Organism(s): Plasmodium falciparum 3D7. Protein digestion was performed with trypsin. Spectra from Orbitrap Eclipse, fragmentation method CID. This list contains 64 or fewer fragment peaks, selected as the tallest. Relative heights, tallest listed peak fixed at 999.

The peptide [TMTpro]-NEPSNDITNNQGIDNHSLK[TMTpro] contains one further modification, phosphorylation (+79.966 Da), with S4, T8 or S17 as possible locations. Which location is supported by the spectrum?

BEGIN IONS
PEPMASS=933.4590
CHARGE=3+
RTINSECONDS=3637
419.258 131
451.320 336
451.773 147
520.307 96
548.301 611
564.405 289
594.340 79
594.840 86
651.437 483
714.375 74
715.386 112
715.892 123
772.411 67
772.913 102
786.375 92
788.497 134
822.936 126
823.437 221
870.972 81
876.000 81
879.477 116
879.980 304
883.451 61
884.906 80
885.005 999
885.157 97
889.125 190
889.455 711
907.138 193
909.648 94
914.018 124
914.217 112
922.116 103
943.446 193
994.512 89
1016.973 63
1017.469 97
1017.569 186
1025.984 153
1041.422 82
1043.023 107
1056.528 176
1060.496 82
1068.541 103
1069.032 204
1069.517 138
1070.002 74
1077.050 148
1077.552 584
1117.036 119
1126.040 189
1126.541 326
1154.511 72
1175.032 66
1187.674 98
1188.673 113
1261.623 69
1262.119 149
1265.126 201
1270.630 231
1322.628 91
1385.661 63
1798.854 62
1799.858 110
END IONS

Position of the modification: S4. Written out: [TMTpro]-NEPS[Phospho]NDITNNQGIDNHSLK[TMTpro]. Ion(s) y12++ at 822.936, y13++ at 879.477 and b6+ at 1041.422: match for S4, no match for T8. Placement on S4 fits y5++ at 451.773, y3+ at 651.437 and y6+ at 1017.569; placement on S17 does not.

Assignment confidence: secure, 99%
Identified fragments: [(451.320, "y1+"), (564.405, "y2+"), (651.437, "y3+"), (788.497, "y4+"), (451.773, "y5++"), (1017.569, "y6+"), (1187.674, "y8+"), (594.340, "y8++"), (715.386, "y10++"), (772.411, "y11++"), (822.936, "y12++"), (879.477, "y13++"), (1126.040, "y17++"), (419.258, "b1+"), (548.301, "b2+"), (1041.422, "b6+"), (1154.511, "b7+"), (870.972, "y13-NH3++"), (1077.050, "y17-H3PO4++"), (1117.036, "y17-H2O++"), (714.375, "b4-H3PO4+"), (943.446, "b6-H3PO4+"), (1056.528, "b7-H3PO4+"), (1385.661, "b10-H3PO4+"), (1798.854, "b14-H3PO4+"), (520.307, "a2+"), (594.840, "y8++ M+1"), (715.892, "y10++ M+1"), (772.913, "y11++ M+1"), (823.437, "y12++ M+1"), (1126.541, "y17++ M+1"), (1188.673, "y8+ M+1"), (1799.858, "b14-H3PO4+ M+1")]